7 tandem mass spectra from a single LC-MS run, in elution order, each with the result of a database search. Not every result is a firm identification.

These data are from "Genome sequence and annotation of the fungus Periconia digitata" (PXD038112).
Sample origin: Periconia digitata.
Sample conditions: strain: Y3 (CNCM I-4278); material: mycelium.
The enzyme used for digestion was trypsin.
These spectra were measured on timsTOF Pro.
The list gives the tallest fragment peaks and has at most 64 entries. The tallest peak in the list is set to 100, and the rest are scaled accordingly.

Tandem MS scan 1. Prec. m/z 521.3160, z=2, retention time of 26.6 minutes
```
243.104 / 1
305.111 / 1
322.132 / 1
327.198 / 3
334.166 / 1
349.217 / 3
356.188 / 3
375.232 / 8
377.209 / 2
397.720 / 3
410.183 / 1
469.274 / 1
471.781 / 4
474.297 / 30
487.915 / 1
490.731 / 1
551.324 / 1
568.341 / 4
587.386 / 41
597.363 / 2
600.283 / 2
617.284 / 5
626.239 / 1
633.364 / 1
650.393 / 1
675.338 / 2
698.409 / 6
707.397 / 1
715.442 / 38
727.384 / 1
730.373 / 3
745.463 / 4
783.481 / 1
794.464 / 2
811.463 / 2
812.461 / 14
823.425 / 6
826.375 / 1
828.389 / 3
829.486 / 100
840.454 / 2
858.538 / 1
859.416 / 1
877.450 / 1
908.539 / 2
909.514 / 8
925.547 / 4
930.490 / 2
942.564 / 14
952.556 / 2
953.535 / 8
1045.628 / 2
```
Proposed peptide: VLNQIVSLR [0.99]
Elemental formula: C46H84N14O13; Observed mass: 1040.617 Da
What each peak is:
```
243.104 / 1 (n/a)
305.111 / 1 (n/a)
322.132 / 1 (n/a)
327.198 / 3 (b3)
334.166 / 1 (n/a)
349.217 / 3 (y6-H2O^2)
356.188 / 3 (int(LNQ))
375.232 / 8 (y3)
377.209 / 2 (n/a)
397.720 / 3 (n/a)
410.183 / 1 (n/a)
469.274 / 1 (int(LNQI))
471.781 / 4 (y8^2)
474.297 / 30 (y4)
487.915 / 1 (n/a)
490.731 / 1 (n/a)
551.324 / 1 (b5-NH3)
568.341 / 4 (b5)
587.386 / 41 (y5)
597.363 / 2 (n/a)
600.283 / 2 (n/a)
617.284 / 5 (n/a)
626.239 / 1 (n/a)
633.364 / 1 (n/a)
650.393 / 1 (b6-NH3)
675.338 / 2 (n/a)
698.409 / 6 (y6-NH3)
707.397 / 1 (n/a)
715.442 / 38 (y6)
727.384 / 1 (n/a)
730.373 / 3 (n/a)
745.463 / 4 (n/a)
783.481 / 1 (n/a)
794.464 / 2 (n/a)
811.463 / 2 (y7-H2O)
812.461 / 14 (y7-NH3)
823.425 / 6 (n/a)
826.375 / 1 (n/a)
828.389 / 3 (n/a)
829.486 / 100 (y7)
840.454 / 2 (n/a)
858.538 / 1 (n/a)
859.416 / 1 (n/a)
877.450 / 1 (n/a)
908.539 / 2 (n/a)
909.514 / 8 (n/a)
925.547 / 4 (y8-NH3)
930.490 / 2 (n/a)
942.564 / 14 (y8)
952.556 / 2 (n/a)
953.535 / 8 (n/a)
1045.628 / 2 (n/a)
```

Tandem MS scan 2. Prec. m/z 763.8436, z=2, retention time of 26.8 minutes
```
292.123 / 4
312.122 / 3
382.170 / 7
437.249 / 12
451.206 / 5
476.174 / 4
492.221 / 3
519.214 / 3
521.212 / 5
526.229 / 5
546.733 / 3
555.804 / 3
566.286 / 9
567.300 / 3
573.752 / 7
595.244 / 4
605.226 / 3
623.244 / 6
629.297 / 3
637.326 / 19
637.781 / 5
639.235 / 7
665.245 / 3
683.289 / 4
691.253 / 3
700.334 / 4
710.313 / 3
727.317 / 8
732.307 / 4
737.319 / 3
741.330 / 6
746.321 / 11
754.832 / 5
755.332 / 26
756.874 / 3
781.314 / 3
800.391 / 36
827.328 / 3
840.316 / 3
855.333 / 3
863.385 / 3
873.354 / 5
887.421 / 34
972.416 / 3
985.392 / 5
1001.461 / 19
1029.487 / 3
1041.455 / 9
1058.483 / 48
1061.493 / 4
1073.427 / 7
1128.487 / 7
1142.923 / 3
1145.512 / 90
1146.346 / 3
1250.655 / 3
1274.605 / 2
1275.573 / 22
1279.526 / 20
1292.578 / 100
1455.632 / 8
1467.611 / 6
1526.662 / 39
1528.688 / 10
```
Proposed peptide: AYFSGNSYAEYVR [0.99]
Elemental formula: C70H95N17O22; Observed mass: 1525.673 Da
What each peak is:
```
292.123 / 4 (n/a)
312.122 / 3 (n/a)
382.170 / 7 (b3)
437.249 / 12 (y3)
451.206 / 5 (n/a)
476.174 / 4 (n/a)
492.221 / 3 (y8-H2O^2)
519.214 / 3 (n/a)
521.212 / 5 (n/a)
526.229 / 5 (b5)
546.733 / 3 (n/a)
555.804 / 3 (n/a)
566.286 / 9 (y4)
567.300 / 3 (n/a)
573.752 / 7 (n/a)
595.244 / 4 (n/a)
605.226 / 3 (n/a)
623.244 / 6 (b6-NH3)
629.297 / 3 (n/a)
637.326 / 19 (y5)
637.781 / 5 (y11-H2O^2)
639.235 / 7 (n/a)
665.245 / 3 (n/a)
683.289 / 4 (n/a)
691.253 / 3 (n/a)
700.334 / 4 (n/a)
710.313 / 3 (n/a)
727.317 / 8 (n/a)
732.307 / 4 (n/a)
737.319 / 3 (n/a)
741.330 / 6 (n/a)
746.321 / 11 (n/a)
754.832 / 5 (precursor-H2O^2)
755.332 / 26 (precursor-NH3^2)
756.874 / 3 (n/a)
781.314 / 3 (n/a)
800.391 / 36 (y6)
827.328 / 3 (n/a)
840.316 / 3 (n/a)
855.333 / 3 (n/a)
863.385 / 3 (n/a)
873.354 / 5 (n/a)
887.421 / 34 (y7)
972.416 / 3 (n/a)
985.392 / 5 (n/a)
1001.461 / 19 (y8)
1029.487 / 3 (n/a)
1041.455 / 9 (y9-NH3)
1058.483 / 48 (y9)
1061.493 / 4 (n/a)
1073.427 / 7 (b10-NH3)
1128.487 / 7 (y10-NH3)
1142.923 / 3 (n/a)
1145.512 / 90 (y10)
1146.346 / 3 (n/a)
1250.655 / 3 (n/a)
1274.605 / 2 (n/a)
1275.573 / 22 (y11-NH3)
1279.526 / 20 (n/a)
1292.578 / 100 (y11)
1455.632 / 8 (y12)
1467.611 / 6 (n/a)
1526.662 / 39 (n/a)
1528.688 / 10 (n/a)
```

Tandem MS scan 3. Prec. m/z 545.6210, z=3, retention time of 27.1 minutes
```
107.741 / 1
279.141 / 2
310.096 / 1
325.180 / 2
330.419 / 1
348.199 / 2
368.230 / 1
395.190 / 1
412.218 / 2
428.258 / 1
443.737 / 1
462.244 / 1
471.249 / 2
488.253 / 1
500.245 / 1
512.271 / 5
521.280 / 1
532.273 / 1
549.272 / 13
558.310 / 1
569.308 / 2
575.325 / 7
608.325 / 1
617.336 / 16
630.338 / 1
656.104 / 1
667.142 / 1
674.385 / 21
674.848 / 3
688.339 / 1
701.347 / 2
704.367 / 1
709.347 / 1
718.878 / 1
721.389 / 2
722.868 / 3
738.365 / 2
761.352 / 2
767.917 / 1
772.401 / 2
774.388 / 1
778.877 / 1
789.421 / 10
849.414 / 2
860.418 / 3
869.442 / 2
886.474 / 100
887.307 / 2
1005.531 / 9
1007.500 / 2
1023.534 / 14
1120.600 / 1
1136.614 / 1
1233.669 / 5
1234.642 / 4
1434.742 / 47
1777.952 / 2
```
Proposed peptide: TVSNPIHPDVFPGVR [0.99]
Elemental formula: C74H115N21O21; Observed mass: 1633.841 Da
What each peak is:
```
107.741 / 1 (n/a)
279.141 / 2 (n/a)
310.096 / 1 (n/a)
325.180 / 2 (n/a)
330.419 / 1 (n/a)
348.199 / 2 (int(PIH))
368.230 / 1 (n/a)
395.190 / 1 (n/a)
412.218 / 2 (int(SNPI))
428.258 / 1 (y4)
443.737 / 1 (y8^2)
462.244 / 1 (int(NPIH))
471.249 / 2 (n/a)
488.253 / 1 (n/a)
500.245 / 1 (n/a)
512.271 / 5 (y9^2)
521.280 / 1 (n/a)
532.273 / 1 (n/a)
549.272 / 13 (n/a)
558.310 / 1 (n/a)
569.308 / 2 (n/a)
575.325 / 7 (y5)
608.325 / 1 (y11-H2O^2)
617.336 / 16 (y11^2)
630.338 / 1 (n/a)
656.104 / 1 (n/a)
667.142 / 1 (n/a)
674.385 / 21 (y6)
674.848 / 3 (n/a)
688.339 / 1 (n/a)
701.347 / 2 (n/a)
704.367 / 1 (n/a)
709.347 / 1 (n/a)
718.878 / 1 (n/a)
721.389 / 2 (n/a)
722.868 / 3 (n/a)
738.365 / 2 (n/a)
761.352 / 2 (n/a)
767.917 / 1 (n/a)
772.401 / 2 (y7-NH3)
774.388 / 1 (n/a)
778.877 / 1 (n/a)
789.421 / 10 (y7)
849.414 / 2 (n/a)
860.418 / 3 (n/a)
869.442 / 2 (y8-NH3)
886.474 / 100 (y8)
887.307 / 2 (n/a)
1005.531 / 9 (y9-H2O)
1007.500 / 2 (n/a)
1023.534 / 14 (y9)
1120.600 / 1 (n/a)
1136.614 / 1 (y10)
1233.669 / 5 (y11)
1234.642 / 4 (n/a)
1434.742 / 47 (y13)
1777.952 / 2 (n/a)
```

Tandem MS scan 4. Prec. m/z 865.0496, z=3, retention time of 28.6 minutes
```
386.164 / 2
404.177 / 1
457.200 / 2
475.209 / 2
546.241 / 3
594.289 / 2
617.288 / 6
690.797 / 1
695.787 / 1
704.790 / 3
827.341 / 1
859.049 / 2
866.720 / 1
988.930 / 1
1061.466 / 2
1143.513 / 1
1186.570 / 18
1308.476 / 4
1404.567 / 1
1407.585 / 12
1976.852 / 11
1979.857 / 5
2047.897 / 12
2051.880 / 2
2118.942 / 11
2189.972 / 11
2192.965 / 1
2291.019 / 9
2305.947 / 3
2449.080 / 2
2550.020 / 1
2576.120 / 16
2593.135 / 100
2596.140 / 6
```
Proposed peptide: SGSATAAAPVQDAGAVPDDQLNTDLR + an iron(III) ion in place of three protons (+52.911 Da) (site open) [0.40]
Observed mass: 2592.127 Da
What each peak is:
```
386.164 / 2 (b5-H2O)
404.177 / 1 (b5)
457.200 / 2 (b6-H2O)
475.209 / 2 (b6)
546.241 / 3 (b7)
594.289 / 2 (n/a)
617.288 / 6 (b8)
690.797 / 1 (n/a)
695.787 / 1 (n/a)
704.790 / 3 (n/a)
827.341 / 1 (n/a)
859.049 / 2 (precursor-H2O^3)
866.720 / 1 (n/a)
988.930 / 1 (y18^2)
1061.466 / 2 (n/a)
1143.513 / 1 (n/a)
1186.570 / 18 (y10)
1308.476 / 4 (n/a)
1404.567 / 1 (n/a)
1407.585 / 12 (b16)
1976.852 / 11 (y18)
1979.857 / 5 (n/a)
2047.897 / 12 (y19)
2051.880 / 2 (n/a)
2118.942 / 11 (y20)
2189.972 / 11 (y21)
2192.965 / 1 (n/a)
2291.019 / 9 (y22)
2305.947 / 3 (b24)
2449.080 / 2 (y24)
2550.020 / 1 (n/a)
2576.120 / 16 (n/a)
2593.135 / 100 (precursor)
2596.140 / 6 (n/a)
```

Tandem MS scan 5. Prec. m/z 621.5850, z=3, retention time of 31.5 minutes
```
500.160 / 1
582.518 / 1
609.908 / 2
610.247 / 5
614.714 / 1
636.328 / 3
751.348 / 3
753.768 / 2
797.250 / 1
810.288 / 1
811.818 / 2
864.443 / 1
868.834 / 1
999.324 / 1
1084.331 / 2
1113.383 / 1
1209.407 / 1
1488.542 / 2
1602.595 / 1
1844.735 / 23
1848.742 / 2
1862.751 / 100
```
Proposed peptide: DKLEEEDSLDDFLNK with an iron(III) ion in place of three protons (+52.911 Da); the site is not settled [0.40]
Observed mass: 1861.733 Da
What each peak is:
```
500.160 / 1 (b8^2)
582.518 / 1 (n/a)
609.908 / 2 (n/a)
610.247 / 5 (n/a)
614.714 / 1 (n/a)
636.328 / 3 (y5)
751.348 / 3 (y6)
753.768 / 2 (y12^2)
797.250 / 1 (b6)
810.288 / 1 (n/a)
811.818 / 2 (n/a)
864.443 / 1 (y7)
868.834 / 1 (n/a)
999.324 / 1 (b8)
1084.331 / 2 (n/a)
1113.383 / 1 (n/a)
1209.407 / 1 (b10-H2O)
1488.542 / 2 (y12-H2O)
1602.595 / 1 (b13)
1844.735 / 23 (n/a)
1848.742 / 2 (n/a)
1862.751 / 100 (precursor)
```

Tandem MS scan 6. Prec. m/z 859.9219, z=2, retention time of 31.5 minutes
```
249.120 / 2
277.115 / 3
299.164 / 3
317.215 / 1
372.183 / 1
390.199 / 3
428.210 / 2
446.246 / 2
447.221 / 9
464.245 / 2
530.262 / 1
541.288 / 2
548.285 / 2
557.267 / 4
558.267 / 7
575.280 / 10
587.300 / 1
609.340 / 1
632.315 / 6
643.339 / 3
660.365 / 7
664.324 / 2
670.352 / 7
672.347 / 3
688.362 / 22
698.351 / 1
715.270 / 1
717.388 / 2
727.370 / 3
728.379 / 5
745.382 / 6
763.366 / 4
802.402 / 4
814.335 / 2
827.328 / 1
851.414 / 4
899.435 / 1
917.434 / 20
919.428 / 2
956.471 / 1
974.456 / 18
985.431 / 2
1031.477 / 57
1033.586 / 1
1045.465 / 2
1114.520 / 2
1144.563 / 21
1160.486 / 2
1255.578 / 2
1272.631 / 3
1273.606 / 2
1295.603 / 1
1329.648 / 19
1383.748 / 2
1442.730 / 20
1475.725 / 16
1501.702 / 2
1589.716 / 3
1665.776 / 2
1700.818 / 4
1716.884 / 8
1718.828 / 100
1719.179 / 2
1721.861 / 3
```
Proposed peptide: EFLGQIGGPGMDAEVAK [0.99]
Elemental formula: C75H119N19O25S; Observed mass: 1717.829 Da
What each peak is:
```
249.120 / 2 (a2)
277.115 / 3 (b2)
299.164 / 3 (n/a)
317.215 / 1 (y3)
372.183 / 1 (b3-H2O)
390.199 / 3 (b3)
428.210 / 2 (n/a)
446.246 / 2 (n/a)
447.221 / 9 (b4)
464.245 / 2 (n/a)
530.262 / 1 (n/a)
541.288 / 2 (n/a)
548.285 / 2 (n/a)
557.267 / 4 (b5-H2O)
558.267 / 7 (n/a)
575.280 / 10 (b5)
587.300 / 1 (n/a)
609.340 / 1 (n/a)
632.315 / 6 (y6)
643.339 / 3 (n/a)
660.365 / 7 (a6)
664.324 / 2 (n/a)
670.352 / 7 (b6-H2O)
672.347 / 3 (n/a)
688.362 / 22 (b6)
698.351 / 1 (n/a)
715.270 / 1 (n/a)
717.388 / 2 (a7)
727.370 / 3 (b7-H2O)
728.379 / 5 (n/a)
745.382 / 6 (b7)
763.366 / 4 (y7)
802.402 / 4 (b8)
814.335 / 2 (n/a)
827.328 / 1 (n/a)
851.414 / 4 (precursor-NH3^2)
899.435 / 1 (y9-H2O)
917.434 / 20 (y9)
919.428 / 2 (n/a)
956.471 / 1 (b10)
974.456 / 18 (y10)
985.431 / 2 (n/a)
1031.477 / 57 (y11)
1033.586 / 1 (n/a)
1045.465 / 2 (n/a)
1114.520 / 2 (n/a)
1144.563 / 21 (y12)
1160.486 / 2 (n/a)
1255.578 / 2 (b13-H2O)
1272.631 / 3 (y13)
1273.606 / 2 (b13)
1295.603 / 1 (n/a)
1329.648 / 19 (y14)
1383.748 / 2 (n/a)
1442.730 / 20 (y15)
1475.725 / 16 (n/a)
1501.702 / 2 (b15)
1589.716 / 3 (n/a)
1665.776 / 2 (n/a)
1700.818 / 4 (n/a)
1716.884 / 8 (n/a)
1718.828 / 100 (precursor)
1719.179 / 2 (n/a)
1721.861 / 3 (n/a)
```

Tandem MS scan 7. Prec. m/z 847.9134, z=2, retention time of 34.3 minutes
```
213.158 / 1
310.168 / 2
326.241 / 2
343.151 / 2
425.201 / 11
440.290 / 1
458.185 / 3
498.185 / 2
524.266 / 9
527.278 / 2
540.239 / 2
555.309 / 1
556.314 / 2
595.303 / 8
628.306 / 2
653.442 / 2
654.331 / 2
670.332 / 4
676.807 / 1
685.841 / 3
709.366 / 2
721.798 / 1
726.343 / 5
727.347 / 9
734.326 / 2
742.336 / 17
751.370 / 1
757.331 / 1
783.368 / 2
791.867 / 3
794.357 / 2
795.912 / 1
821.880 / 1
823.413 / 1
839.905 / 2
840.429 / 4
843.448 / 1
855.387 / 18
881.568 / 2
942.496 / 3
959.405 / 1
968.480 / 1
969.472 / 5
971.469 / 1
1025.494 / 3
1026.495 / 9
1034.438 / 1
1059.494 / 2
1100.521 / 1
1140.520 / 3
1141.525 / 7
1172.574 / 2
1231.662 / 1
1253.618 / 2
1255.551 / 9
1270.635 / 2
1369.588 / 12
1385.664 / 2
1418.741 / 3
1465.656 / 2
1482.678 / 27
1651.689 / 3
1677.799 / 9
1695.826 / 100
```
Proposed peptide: LVINDDGLEMAVDYK [0.99]
Elemental formula: C74H119N17O26S; Observed mass: 1693.812 Da
What each peak is:
```
213.158 / 1 (b2)
310.168 / 2 (n/a)
326.241 / 2 (b3)
343.151 / 2 (n/a)
425.201 / 11 (y3)
440.290 / 1 (b4)
458.185 / 3 (int(INDD))
498.185 / 2 (n/a)
524.266 / 9 (y4)
527.278 / 2 (n/a)
540.239 / 2 (n/a)
555.309 / 1 (b5)
556.314 / 2 (n/a)
595.303 / 8 (y5)
628.306 / 2 (n/a)
653.442 / 2 (n/a)
654.331 / 2 (n/a)
670.332 / 4 (b6)
676.807 / 1 (n/a)
685.841 / 3 (n/a)
709.366 / 2 (n/a)
721.798 / 1 (n/a)
726.343 / 5 (y6)
727.347 / 9 (b7)
734.326 / 2 (n/a)
742.336 / 17 (n/a)
751.370 / 1 (n/a)
757.331 / 1 (n/a)
783.368 / 2 (n/a)
791.867 / 3 (n/a)
794.357 / 2 (n/a)
795.912 / 1 (n/a)
821.880 / 1 (n/a)
823.413 / 1 (b8-NH3)
839.905 / 2 (n/a)
840.429 / 4 (b8)
843.448 / 1 (n/a)
855.387 / 18 (y7)
881.568 / 2 (n/a)
942.496 / 3 (n/a)
959.405 / 1 (n/a)
968.480 / 1 (y8)
969.472 / 5 (b9)
971.469 / 1 (n/a)
1025.494 / 3 (y9)
1026.495 / 9 (n/a)
1034.438 / 1 (n/a)
1059.494 / 2 (n/a)
1100.521 / 1 (b10)
1140.520 / 3 (y10)
1141.525 / 7 (n/a)
1172.574 / 2 (n/a)
1231.662 / 1 (n/a)
1253.618 / 2 (b12-NH3)
1255.551 / 9 (y11)
1270.635 / 2 (b12)
1369.588 / 12 (y12)
1385.664 / 2 (b13)
1418.741 / 3 (n/a)
1465.656 / 2 (y13-NH3)
1482.678 / 27 (y13)
1651.689 / 3 (n/a)
1677.799 / 9 (n/a)
1695.826 / 100 (n/a)
```